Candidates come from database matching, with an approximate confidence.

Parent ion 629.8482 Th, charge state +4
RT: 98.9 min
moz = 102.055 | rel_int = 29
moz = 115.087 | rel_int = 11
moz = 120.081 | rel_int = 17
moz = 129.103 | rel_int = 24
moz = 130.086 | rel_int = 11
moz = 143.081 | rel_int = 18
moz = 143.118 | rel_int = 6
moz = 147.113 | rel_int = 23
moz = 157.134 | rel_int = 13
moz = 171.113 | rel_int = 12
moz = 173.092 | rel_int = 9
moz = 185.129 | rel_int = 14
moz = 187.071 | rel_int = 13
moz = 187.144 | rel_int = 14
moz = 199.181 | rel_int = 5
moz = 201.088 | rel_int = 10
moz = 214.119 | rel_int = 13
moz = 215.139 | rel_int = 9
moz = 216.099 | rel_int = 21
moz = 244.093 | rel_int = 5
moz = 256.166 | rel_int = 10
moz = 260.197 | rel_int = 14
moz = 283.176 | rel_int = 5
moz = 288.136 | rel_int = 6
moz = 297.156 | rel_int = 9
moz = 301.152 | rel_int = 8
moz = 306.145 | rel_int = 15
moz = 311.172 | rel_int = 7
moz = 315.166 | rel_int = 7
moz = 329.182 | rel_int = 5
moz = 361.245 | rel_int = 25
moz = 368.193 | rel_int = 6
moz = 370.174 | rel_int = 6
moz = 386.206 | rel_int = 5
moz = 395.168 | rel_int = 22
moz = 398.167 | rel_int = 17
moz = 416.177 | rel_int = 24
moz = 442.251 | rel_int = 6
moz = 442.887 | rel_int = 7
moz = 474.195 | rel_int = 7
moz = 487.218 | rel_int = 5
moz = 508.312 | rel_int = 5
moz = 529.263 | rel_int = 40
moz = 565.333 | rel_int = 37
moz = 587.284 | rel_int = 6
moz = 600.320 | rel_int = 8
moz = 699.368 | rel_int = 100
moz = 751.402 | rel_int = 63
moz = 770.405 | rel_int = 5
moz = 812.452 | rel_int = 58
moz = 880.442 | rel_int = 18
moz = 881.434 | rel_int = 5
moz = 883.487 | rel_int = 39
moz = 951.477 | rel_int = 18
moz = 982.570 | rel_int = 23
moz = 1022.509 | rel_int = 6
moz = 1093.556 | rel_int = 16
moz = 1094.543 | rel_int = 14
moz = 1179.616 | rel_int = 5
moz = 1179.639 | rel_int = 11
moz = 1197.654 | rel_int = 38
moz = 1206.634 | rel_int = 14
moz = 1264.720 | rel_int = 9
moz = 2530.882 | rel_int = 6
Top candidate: KGDDIVAIAVNTLLAAAEGEGFTIK
Certainty: 99%
Modifications: none
Monoisotopic mass: 2515.3534 Da
Cleavages seen: 19 of 24
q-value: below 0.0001
Source protein: F420-0--gamma-glutamyl ligase (FUT82_04200, A0A0B7GWU1)
Residues: 19-43
Precursor neutral mass: 2515.364 Da
What each peak is:
699.368	b7
751.402	y7
812.452	b8
529.263	b5
883.487	b9
1197.654	b12
565.333	y5
102.055	imm E
361.245	y3
416.177	b4
129.103	y1-H2O
147.113	y1
982.570	b10
216.099	int(NT)
143.081	int(AA)
951.477	y9
880.442	y8
120.081	imm F
398.167	b4-H2O
1093.556	y11
306.145	int(GFT)
185.129	int(AI)
187.144	int(TL-CO)
1206.634	y12
260.197	y2
214.119	int(VN)
157.134	int(AI-CO)
187.071	int(EG)
171.113	int(VA)
115.087	int(AA-CO)
1179.639	b12-H2O
130.086	y1-NH3
201.088	int(AE)
256.166	int(AIA)
215.139	int(TL)
173.092	int(AE-CO)
297.156	int(VNT-H2O)
301.152	b3
311.172	int(NTL-H2O)
315.166	int(VNT)
143.118	int(VA-CO)
288.136	int(GFT-H2O)
1022.509	y10
442.251	b9++
283.176	y5++
244.093	int(GEG)
329.182	int(NTL)
386.206	int(AVNT)
508.312	y4

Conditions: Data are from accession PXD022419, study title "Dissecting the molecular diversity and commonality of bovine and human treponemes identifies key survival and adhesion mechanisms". Recorded for this sample: material: cell pellet. enzyme=trypsin. Acquisition was done on Q Exactive.